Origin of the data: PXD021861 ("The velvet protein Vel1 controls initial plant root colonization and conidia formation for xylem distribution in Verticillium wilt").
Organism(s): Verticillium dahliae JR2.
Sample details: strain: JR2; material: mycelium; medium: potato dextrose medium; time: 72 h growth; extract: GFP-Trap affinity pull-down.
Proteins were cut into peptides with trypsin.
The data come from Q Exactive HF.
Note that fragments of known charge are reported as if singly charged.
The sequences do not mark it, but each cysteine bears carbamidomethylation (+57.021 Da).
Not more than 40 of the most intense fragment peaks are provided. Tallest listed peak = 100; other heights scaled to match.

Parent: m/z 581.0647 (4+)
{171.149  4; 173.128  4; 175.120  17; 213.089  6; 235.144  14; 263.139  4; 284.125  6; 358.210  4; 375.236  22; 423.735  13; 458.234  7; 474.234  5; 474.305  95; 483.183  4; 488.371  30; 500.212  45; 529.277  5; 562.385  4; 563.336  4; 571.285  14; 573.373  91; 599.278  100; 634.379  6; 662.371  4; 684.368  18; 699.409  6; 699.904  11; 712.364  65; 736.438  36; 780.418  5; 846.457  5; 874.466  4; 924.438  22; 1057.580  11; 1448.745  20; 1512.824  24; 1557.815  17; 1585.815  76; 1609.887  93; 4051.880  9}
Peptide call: (ac)-ADRDVLPDAIRPSHYVVSLR - 99%
Mods: acetylation on the N-terminus
Elemental formula: C102H165N31O31
Monoisotopic mass: 2320.2288 Da
Precursor error: +0.4 ppm
Matched intensity: 88%
Bond coverage: 12 of 19
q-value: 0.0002
Measured neutral mass: 2320.230 Da
Fragment assignments: 175.120: y1, 375.236: y3, 474.305: y4, 573.373: y5, 736.438: y6, 1057.580: y9, 699.409: y12^2, 1512.824: y13, 1609.887: y14, 500.212: b4, 599.278: b5, 712.364: b6, 924.438: b8, 1448.745: b13, 1585.815: b14, 529.277: b14^3, 358.210: y3-NH3, 483.183: b4-NH3, 571.285: a5, 684.368: a6, 1557.815: a14, 213.089: int. PD, 235.144: int. YV-CO, 263.139: int. YV, 284.125: int. PDA